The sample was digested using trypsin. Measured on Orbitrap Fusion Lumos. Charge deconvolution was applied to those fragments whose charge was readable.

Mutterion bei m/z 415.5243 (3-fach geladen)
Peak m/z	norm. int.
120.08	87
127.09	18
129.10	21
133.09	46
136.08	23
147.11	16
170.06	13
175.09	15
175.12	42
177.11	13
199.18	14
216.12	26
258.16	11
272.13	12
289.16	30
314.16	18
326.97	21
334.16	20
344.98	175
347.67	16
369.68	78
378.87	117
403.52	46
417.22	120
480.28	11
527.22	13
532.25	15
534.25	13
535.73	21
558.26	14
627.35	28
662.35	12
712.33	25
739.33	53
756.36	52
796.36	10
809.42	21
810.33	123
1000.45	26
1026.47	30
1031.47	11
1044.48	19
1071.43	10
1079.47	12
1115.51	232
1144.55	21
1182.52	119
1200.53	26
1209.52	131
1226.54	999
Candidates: no peptide assigned